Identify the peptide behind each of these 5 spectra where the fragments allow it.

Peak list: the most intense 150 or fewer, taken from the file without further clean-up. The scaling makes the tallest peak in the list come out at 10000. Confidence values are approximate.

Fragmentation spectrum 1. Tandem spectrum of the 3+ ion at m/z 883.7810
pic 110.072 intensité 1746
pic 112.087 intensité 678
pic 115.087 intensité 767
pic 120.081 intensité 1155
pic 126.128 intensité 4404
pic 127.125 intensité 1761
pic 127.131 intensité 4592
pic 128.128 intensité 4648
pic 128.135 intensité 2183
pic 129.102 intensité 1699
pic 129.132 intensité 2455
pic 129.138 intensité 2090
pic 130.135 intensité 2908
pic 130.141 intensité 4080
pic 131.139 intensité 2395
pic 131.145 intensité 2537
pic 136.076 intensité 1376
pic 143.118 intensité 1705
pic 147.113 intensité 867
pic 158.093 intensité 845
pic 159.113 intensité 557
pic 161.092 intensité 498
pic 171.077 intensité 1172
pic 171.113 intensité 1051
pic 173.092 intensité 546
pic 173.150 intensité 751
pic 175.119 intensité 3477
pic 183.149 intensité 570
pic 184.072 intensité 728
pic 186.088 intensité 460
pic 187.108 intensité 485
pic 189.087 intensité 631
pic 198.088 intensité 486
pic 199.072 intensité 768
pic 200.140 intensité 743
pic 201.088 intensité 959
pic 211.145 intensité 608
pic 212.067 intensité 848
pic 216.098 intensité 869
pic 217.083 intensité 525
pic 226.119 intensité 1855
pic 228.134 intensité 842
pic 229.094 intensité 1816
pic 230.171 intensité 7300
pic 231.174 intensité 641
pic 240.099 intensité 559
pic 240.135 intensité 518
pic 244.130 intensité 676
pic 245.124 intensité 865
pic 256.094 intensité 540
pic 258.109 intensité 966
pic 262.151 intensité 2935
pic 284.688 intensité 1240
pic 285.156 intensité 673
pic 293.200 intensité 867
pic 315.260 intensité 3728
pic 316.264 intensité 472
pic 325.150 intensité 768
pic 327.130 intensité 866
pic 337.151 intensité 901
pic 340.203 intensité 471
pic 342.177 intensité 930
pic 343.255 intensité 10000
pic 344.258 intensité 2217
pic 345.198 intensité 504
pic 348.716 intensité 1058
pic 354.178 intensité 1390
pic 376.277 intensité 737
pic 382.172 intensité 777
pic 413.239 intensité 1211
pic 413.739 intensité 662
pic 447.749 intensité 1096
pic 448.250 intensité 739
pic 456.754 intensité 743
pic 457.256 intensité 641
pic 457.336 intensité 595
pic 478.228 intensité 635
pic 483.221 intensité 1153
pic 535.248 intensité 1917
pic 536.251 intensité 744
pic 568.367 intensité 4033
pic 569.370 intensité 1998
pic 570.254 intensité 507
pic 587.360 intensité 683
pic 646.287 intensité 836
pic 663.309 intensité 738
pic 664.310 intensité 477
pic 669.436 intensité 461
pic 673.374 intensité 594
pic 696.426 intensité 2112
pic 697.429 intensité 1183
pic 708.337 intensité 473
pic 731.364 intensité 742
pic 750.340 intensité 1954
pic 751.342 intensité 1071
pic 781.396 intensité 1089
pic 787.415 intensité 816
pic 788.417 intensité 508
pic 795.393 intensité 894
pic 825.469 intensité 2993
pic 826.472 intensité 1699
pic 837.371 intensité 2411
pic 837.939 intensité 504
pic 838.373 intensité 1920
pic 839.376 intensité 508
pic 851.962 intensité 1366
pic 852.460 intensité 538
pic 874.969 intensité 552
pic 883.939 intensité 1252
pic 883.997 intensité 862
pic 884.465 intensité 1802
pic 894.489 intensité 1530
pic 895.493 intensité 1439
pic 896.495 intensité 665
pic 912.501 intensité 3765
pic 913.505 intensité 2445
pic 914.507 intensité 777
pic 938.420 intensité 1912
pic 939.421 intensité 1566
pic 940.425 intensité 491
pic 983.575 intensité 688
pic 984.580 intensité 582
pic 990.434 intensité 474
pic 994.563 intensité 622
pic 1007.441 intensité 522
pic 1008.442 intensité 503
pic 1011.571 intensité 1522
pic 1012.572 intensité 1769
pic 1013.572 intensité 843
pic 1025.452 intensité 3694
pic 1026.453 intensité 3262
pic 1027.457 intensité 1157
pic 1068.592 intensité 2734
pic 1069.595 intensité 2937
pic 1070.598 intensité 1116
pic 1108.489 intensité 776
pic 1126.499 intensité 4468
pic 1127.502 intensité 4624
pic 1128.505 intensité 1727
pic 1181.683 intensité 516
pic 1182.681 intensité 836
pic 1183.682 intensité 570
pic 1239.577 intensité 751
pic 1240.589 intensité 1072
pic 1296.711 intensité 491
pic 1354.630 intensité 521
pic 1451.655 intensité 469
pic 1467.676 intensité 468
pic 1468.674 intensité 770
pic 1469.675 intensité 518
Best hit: (tmt)-IPQQESVGLNNLTSTSSQGSESR picked at isotope +1 (weak, 60%); alternatively (tmt)-IPQQESVGLN(deam)NLTSTSSQGSESR (very weak, 30%); alternatively (tmt)-IPQQESVGLNN(deam)LTSTSSQGSESR (very weak, 10%)
What each peak is for the first candidate: imm. R-NH3 at 112.09; reporter at 126.13; reporter at 127.13; reporter at 127.13; reporter at 128.13; reporter at 128.14; reporter at 129.13; reporter at 129.14; reporter at 130.14; reporter at 130.14; reporter at 131.14; reporter at 131.15; internal GL-CO at 143.12; y1-NH3 at 158.09; internal SV-CO at 159.11; internal TS-CO at 161.09; internal TS-H2O at 171.08; internal GL at 171.11; y1 at 175.12; internal QG at 186.09; internal SV at 187.11; internal TS at 189.09; internal SQ-H2O at 198.09; internal ES-H2O at 199.07; internal LN-CO at 200.14; internal SQ at 216.10; internal ES at 217.08; internal PQ at 226.12; internal LN at 228.13; internal NN at 229.09; tag ion at 230.17; tag ion+i at 231.17; internal QE-H2O at 240.10; internal SVG at 244.13; y2-NH3 at 245.12; internal QE at 258.11; y2 at 262.15; internal GLN at 285.16; a1 at 315.26; a1+i at 316.26; internal LNN at 342.18; b1 at 343.26; b1+i at 344.26; internal PQQ at 354.18; y4 at 478.23; internal PQQE at 483.22; y5 at 535.25; y5+i at 536.25; b3 at 568.37; b3+i at 569.37; internal PQQES at 570.25; y6-NH3 at 646.29; y6 at 663.31; y6+i at 664.31; b4 at 696.43; b4+i at 697.43; y7 at 750.34; y7+i at 751.34; b5 at 825.47; b5+i at 826.47; y8 at 837.37; y8+i at 838.37; y8+2i at 839.38; b6-H2O at 894.49; b6-H2O+i at 895.49; b6-H2O+2i at 896.50; b6 at 912.50; b6+i at 913.51; b6+2i at 914.51; y9 at 938.42; y9+i at 939.42; y9+2i at 940.43; a7 at 983.58; a7+i at 984.58; y10-H2O at 1007.44; y10-H2O+i at 1008.44; b7 at 1011.57; b7+i at 1012.57; b7+2i at 1013.57; y10 at 1025.45; y10+i at 1026.45; y10+2i at 1027.46; b8 at 1068.59; b8+i at 1069.60; b8+2i at 1070.60; y11-H2O at 1108.49; y11 at 1126.50; y11+i at 1127.50; y11+2i at 1128.51; b9 at 1181.68; b9+i at 1182.68; b9+2i at 1183.68; y12 at 1239.58; y12+i at 1240.59; y14 at 1467.68; y14+i at 1468.67; y14+2i at 1469.68

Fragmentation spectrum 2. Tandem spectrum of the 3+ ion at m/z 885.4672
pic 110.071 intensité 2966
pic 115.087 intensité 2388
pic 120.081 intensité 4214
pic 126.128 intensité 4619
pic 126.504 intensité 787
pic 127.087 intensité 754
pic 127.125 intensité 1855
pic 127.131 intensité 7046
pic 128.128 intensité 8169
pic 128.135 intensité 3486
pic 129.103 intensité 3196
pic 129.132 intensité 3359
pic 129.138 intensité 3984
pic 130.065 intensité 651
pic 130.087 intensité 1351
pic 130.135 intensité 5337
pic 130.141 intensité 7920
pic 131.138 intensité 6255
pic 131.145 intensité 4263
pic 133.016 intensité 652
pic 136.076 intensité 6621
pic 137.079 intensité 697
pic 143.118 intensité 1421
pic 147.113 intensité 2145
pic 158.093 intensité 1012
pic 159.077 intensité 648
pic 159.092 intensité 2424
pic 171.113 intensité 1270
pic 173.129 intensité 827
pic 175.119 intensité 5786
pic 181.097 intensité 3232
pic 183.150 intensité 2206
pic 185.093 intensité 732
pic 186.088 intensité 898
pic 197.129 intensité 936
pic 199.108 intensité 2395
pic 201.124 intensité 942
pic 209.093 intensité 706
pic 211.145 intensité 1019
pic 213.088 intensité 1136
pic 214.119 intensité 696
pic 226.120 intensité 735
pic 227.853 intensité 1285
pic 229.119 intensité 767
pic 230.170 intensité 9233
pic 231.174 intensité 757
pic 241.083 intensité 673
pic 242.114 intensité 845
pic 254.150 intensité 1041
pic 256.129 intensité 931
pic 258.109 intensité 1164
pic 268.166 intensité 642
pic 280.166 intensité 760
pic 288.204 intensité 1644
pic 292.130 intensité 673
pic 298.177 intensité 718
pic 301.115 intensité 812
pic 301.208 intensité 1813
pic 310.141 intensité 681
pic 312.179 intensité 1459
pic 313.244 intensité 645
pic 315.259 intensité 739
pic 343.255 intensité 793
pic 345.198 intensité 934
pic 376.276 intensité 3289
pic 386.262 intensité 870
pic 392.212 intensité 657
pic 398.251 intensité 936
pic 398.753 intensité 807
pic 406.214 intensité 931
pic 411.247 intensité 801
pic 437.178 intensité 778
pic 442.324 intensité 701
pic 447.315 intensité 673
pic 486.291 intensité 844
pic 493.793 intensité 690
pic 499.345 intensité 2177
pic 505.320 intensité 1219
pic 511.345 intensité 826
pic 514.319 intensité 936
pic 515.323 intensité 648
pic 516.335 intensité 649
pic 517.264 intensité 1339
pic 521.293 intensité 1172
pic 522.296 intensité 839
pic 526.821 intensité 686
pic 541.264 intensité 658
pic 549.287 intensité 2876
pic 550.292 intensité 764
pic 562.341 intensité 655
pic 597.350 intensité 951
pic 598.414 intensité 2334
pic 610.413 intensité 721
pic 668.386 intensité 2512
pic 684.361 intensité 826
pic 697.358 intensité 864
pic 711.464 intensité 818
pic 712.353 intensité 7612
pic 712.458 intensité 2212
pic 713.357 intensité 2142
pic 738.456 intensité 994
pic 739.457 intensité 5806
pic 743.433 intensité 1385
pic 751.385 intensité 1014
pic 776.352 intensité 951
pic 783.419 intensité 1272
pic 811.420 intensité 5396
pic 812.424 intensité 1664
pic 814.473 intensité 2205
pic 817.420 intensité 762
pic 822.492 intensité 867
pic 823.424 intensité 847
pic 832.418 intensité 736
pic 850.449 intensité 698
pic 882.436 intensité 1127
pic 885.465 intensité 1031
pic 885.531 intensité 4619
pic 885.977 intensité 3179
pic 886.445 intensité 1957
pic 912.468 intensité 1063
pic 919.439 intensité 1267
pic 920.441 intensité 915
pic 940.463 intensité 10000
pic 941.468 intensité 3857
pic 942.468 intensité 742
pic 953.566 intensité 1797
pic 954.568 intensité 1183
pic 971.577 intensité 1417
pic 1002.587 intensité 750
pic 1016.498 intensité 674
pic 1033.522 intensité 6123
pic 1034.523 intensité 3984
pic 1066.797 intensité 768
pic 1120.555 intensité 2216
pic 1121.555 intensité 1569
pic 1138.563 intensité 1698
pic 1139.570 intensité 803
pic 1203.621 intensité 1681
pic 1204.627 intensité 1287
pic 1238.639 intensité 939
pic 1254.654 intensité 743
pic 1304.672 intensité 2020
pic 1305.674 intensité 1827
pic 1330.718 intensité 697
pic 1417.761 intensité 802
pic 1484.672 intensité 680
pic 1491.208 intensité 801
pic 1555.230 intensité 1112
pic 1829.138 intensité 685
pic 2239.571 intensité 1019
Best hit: (tmt)-DGFYVEPTVITGLPH(ox)DASVVHR (moderate, 65%); alternatively (tmt)-DGFYVEPTVITGLP(ox)HDASVVHR (very weak, 10%)
What each peak is for the first candidate: imm. H at 110.07; imm. F at 120.08; reporter at 126.13; reporter at 127.13; reporter at 127.13; reporter at 128.13; reporter at 128.14; reporter at 129.13; reporter at 129.14; reporter at 130.14; reporter at 130.14; reporter at 131.14; reporter at 131.15; imm. Y at 136.08; imm. Y+i at 137.08; internal GL-CO at 143.12; y1-NH3 at 158.09; internal TG at 159.08; internal GL at 171.11; internal TV-CO at 173.13; y1 at 175.12; internal PT-H2O at 181.10; internal LP-CO at 183.15; internal PT at 199.11; internal TV at 201.12; internal LP at 211.15; internal VE at 229.12; tag ion at 230.17; tag ion+i at 231.17; internal GLP at 268.17; internal PTV-H2O at 280.17; internal PTV at 298.18; y2 at 312.18; b1 at 345.20; y7^2 at 392.21; y3 at 411.25; internal PH(ox)DA at 437.18; y9^2 at 517.26; a3 at 521.29; a3+i at 522.30; b3 at 549.29; b3+i at 550.29; y5 at 597.35; y6 at 668.39; a4 at 684.36; b4 at 712.35; b4+i at 713.36; y7 at 783.42; b5 at 811.42; b5+i at 812.42; parent^3 at 885.47; a6 at 912.47; y8-NH3 at 919.44; y8-NH3+i at 920.44; b6 at 940.46; b6+i at 941.47; b6+2i at 942.47; y9-NH3 at 1016.50; y9 at 1033.52; y9+i at 1034.52; b8-H2O at 1120.56; b8-H2O+i at 1121.56; b8 at 1138.56; b8+i at 1139.57; y11 at 1203.62; y11+i at 1204.63; y12 at 1304.67; y12+i at 1305.67; y13 at 1417.76

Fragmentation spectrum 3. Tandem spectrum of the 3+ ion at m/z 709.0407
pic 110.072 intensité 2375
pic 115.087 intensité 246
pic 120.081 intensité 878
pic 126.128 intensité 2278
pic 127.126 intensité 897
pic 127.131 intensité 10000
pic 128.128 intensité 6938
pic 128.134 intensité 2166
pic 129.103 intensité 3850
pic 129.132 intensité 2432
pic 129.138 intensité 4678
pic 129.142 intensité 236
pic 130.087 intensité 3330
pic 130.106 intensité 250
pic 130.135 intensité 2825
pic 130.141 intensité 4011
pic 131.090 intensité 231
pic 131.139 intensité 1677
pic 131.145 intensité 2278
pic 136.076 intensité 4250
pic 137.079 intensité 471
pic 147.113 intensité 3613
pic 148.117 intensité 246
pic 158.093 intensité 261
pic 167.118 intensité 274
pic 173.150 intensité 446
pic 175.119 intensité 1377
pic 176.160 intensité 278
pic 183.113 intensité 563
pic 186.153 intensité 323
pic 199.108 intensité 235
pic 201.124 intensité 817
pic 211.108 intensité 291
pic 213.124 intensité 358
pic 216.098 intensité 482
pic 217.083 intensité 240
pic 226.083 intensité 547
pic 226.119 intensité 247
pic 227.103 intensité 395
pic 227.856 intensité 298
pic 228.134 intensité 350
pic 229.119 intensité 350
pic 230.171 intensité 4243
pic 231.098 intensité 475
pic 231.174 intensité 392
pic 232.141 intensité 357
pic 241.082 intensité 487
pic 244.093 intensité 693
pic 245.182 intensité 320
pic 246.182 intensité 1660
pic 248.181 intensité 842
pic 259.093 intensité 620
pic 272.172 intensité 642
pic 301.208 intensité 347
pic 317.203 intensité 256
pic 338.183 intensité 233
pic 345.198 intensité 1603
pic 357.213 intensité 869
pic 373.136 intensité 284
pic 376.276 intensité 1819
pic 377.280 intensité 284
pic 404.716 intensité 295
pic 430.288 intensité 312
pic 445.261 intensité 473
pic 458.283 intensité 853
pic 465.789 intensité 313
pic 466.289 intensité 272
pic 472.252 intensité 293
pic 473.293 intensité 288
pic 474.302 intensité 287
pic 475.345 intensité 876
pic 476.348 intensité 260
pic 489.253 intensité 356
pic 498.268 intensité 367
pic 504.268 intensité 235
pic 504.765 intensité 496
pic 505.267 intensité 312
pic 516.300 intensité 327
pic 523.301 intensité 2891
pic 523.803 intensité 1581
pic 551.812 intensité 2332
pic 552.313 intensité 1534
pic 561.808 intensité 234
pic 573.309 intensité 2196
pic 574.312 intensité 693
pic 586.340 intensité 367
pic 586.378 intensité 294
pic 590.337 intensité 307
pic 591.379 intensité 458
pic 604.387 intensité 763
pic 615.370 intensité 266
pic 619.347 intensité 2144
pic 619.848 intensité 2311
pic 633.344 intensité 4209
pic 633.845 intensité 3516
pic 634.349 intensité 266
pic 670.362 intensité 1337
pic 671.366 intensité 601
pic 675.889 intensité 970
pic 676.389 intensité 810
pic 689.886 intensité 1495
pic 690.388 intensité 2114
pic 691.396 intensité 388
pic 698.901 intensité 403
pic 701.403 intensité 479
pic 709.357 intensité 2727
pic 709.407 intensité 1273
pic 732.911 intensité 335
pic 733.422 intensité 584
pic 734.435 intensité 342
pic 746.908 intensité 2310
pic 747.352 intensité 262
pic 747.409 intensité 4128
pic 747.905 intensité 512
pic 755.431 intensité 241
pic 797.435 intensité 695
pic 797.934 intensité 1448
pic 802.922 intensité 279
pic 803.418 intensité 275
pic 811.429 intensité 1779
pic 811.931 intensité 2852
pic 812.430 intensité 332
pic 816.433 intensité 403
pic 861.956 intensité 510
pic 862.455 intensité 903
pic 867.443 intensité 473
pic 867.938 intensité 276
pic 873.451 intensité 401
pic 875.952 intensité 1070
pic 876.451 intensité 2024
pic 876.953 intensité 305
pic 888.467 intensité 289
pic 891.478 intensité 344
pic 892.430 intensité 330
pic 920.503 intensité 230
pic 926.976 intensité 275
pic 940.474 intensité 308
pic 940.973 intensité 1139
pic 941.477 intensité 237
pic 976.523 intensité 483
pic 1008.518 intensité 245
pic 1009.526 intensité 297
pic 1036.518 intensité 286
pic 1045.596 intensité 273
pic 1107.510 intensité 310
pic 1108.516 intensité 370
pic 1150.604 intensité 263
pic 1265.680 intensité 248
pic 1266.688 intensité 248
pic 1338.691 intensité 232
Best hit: DLDK(tmt)DGYLNEEEVK(tmt) (strong, 90%)
PTMs: a TMT 6/10/11-plex tag on K4 and a TMT 6/10/11-plex tag on K14 | Share of listed intensity explained: 37% | Order not fixed by the main ion series: D1-L2, D3-K4, N9-E10
What each peak is: reporter at 126.13; reporter at 127.13; reporter at 127.13; reporter at 128.13; reporter at 128.13; reporter at 129.13; reporter at 129.14; reporter at 129.14; reporter at 130.14; reporter at 130.14; reporter at 131.14; reporter at 131.15; imm. Y at 136.08; imm. Y+i at 137.08; a2 at 201.12; b2-H2O at 211.11; b2 at 229.12; tag ion at 230.17; tag ion+i at 231.17; y1 at 376.28; y1+i at 377.28; y2 at 475.35; y2+i at 476.35; y3-H2O at 586.38; y3 at 604.39; b4 at 701.40; y4 at 733.42; b5 at 816.43; b6 at 873.45; y6 at 976.52; a7 at 1008.52; a7+i at 1009.53; b7 at 1036.52

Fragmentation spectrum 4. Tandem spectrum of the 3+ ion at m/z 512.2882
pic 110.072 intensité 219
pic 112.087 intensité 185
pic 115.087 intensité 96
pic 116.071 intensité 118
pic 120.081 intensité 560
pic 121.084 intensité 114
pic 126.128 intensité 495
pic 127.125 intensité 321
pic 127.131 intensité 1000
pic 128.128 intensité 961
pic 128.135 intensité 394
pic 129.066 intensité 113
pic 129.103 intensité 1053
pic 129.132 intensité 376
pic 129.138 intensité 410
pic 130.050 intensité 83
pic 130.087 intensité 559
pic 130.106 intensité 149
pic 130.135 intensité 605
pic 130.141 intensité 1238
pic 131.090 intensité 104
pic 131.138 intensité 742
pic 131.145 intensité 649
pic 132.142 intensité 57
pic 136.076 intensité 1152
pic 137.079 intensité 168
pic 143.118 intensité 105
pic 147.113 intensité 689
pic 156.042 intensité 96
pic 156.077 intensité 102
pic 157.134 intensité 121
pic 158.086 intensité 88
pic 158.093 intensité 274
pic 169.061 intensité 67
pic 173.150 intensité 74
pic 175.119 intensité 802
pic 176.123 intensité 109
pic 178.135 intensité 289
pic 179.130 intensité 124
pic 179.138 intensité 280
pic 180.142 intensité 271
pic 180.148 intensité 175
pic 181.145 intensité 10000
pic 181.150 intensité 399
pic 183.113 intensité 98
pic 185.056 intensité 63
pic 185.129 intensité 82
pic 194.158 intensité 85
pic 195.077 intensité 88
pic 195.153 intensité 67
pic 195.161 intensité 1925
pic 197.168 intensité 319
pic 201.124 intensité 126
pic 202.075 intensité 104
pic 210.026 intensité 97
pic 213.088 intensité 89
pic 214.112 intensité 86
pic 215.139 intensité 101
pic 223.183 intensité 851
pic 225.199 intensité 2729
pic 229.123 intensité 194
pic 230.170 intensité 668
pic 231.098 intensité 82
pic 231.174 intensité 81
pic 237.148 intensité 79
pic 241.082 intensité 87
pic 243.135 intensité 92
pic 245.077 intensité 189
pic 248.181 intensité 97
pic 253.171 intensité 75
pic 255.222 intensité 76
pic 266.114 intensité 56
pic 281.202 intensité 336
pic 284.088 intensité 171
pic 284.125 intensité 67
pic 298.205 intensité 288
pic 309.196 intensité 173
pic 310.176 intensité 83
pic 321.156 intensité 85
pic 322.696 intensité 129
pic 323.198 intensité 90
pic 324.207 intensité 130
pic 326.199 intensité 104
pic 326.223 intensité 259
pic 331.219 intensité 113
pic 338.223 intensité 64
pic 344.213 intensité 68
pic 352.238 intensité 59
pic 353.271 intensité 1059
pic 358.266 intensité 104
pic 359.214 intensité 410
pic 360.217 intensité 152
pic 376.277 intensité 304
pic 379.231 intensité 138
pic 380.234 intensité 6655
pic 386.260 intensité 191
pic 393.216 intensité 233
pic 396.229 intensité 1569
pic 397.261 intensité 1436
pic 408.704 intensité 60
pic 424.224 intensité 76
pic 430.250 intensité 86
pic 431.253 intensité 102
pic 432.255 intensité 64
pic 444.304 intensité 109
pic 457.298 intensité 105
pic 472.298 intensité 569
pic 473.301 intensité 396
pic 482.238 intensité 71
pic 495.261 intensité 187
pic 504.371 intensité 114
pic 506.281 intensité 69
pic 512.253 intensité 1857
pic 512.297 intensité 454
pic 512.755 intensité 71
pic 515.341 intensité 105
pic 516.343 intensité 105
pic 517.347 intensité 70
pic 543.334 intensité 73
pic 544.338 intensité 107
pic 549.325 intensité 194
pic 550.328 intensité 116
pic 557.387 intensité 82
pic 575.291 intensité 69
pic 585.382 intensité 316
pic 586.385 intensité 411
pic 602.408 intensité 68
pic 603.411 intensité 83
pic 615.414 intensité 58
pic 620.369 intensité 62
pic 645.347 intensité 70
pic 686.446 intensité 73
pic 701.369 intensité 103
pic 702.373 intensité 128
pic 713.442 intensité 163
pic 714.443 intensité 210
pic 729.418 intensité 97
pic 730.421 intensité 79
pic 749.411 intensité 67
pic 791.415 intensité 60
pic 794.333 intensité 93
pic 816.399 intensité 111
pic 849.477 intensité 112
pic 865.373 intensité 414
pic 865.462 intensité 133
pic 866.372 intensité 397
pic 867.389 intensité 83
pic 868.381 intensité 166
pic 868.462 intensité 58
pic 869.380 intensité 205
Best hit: (tmt)-ELLHHC(cam)ALRR picked at isotope +1 (moderate, 65%)
What each peak is: imm. H at 110.07; imm. R-NH3 at 112.09; reporter at 126.13; reporter at 127.13; reporter at 127.13; reporter at 128.13; reporter at 128.14; reporter at 129.13; reporter at 129.14; reporter at 130.14; reporter at 130.14; reporter at 131.14; reporter at 131.15; reporter+i at 132.14; y1-NH3 at 158.09; y1 at 175.12; y1+i at 176.12; tag ion at 230.17; tag ion+i at 231.17; y2 at 331.22; b1 at 359.21; b1+i at 360.22; b5^2 at 430.25; y3 at 444.30; b2 at 472.30; parent-NH3^3 at 506.28; y4 at 515.34; y4+i at 516.34; y4+2i at 517.35; a3 at 557.39; b3 at 585.38; b3+i at 586.39

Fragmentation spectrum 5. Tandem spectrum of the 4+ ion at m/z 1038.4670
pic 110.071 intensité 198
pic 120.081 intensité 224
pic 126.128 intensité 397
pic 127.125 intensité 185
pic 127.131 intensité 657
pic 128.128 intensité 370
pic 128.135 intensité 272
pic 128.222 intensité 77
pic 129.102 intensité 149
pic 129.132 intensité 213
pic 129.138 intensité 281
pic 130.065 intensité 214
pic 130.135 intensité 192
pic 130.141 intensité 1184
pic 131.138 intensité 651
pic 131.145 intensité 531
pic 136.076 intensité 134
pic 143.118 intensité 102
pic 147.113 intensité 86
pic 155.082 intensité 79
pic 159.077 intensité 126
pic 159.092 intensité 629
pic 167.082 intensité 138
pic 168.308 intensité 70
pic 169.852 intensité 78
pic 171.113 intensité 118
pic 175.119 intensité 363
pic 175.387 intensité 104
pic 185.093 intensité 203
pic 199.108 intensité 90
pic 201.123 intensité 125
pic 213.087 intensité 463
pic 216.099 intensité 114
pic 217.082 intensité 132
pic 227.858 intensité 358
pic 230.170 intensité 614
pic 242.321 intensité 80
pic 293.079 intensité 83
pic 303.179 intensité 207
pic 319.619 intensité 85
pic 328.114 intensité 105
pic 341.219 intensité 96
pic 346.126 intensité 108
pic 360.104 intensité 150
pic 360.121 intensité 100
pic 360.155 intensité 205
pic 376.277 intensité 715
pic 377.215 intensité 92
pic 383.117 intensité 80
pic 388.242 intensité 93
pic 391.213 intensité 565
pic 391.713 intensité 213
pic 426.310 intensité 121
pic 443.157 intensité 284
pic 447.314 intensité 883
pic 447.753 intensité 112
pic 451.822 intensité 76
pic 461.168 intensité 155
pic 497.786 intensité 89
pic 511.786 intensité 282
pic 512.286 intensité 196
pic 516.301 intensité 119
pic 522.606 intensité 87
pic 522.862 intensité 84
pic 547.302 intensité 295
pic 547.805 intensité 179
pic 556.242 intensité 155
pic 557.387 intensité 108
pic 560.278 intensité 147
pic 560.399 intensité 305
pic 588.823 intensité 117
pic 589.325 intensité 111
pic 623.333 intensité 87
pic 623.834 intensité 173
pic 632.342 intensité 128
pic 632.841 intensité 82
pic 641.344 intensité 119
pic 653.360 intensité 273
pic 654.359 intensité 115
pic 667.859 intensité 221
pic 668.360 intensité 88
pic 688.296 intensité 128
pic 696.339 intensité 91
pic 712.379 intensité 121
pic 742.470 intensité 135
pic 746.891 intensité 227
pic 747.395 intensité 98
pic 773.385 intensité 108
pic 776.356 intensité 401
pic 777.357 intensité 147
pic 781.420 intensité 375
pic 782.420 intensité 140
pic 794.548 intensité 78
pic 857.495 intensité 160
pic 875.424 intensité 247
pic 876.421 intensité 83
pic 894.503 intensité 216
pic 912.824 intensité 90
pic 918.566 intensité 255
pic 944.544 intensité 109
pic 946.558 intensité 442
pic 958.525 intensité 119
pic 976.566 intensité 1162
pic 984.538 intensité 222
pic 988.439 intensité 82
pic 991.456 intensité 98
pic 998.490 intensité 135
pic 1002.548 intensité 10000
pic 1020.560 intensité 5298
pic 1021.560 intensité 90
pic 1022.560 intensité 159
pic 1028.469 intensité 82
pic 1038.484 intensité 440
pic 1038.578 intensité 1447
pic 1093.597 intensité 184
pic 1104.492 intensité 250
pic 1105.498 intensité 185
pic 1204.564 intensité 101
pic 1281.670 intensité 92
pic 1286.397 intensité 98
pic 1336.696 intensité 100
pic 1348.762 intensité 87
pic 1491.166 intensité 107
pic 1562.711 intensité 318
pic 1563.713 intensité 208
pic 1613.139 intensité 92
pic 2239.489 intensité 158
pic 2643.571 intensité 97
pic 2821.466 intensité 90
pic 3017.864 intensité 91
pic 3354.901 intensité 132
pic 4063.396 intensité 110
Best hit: (tmt)-ASAGHQIQATSAASAEDDDWETDPDFVNDVSEQEQR picked at isotope +2 (strong, 90%)
PTMs: a TMT 6/10/11-plex tag on the N-terminus | Share of listed intensity explained: 34% | Order not fixed by the main ion series: A1-S2, A3-G4, T10-S11, S14-D19, W20-D23, P24-V27, N28-D29, S31-E32, Q33-E34
What each peak is: imm. H at 110.07; imm. F at 120.08; reporter at 126.13; reporter at 127.13; reporter at 127.13; reporter at 128.13; reporter at 128.14; reporter at 129.13; reporter at 129.14; reporter at 130.14; reporter at 130.14; reporter at 131.14; reporter at 131.15; imm. W at 159.09; y1 at 175.12; internal SAG at 216.10; tag ion at 230.17; y2 at 303.18; internal DPD at 328.11; internal ETD at 346.13; internal EDD at 360.10; internal PDF at 360.16; b2 at 388.24; b6^2 at 391.21; b6^2+i at 391.71; b7^2 at 447.75; b8^2 at 511.79; b8^2+i at 512.29; b4 at 516.30; b9^2 at 547.30; b9^2+i at 547.81; y4 at 560.28; b10-H2O^2 at 588.82; b10-H2O^2+i at 589.33; b11-H2O^2 at 632.34; b11-H2O^2+i at 632.84; b11^2 at 641.34; b5 at 653.36; b5+i at 654.36; b12-H2O^2 at 667.86; b12-H2O^2+i at 668.36; internal PDFVND at 688.30; b13^2 at 712.38; b14-H2O^2 at 746.89; b14-H2O^2+i at 747.40; y6 at 776.36; y6+i at 777.36; b6 at 781.42; b6+i at 782.42; y7 at 875.42; y7+i at 876.42; b7 at 894.50; b8 at 1022.56; b19^2 at 1028.47; b9 at 1093.60; y9 at 1104.49; y9+i at 1105.50; b11 at 1281.67; y13 at 1562.71; y13+i at 1563.71

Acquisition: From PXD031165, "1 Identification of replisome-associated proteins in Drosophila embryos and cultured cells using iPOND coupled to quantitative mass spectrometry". In terms of species, the sample is from Drosophila melanogaster. Experimental condition: extract: iPOND streptavidin pull-down of EdU-labelled nascent chromatin; multiplexed conditions: EdU pulse and thymidine chase replicates. The sample was digested using trypsin. Fragmentation | HCD.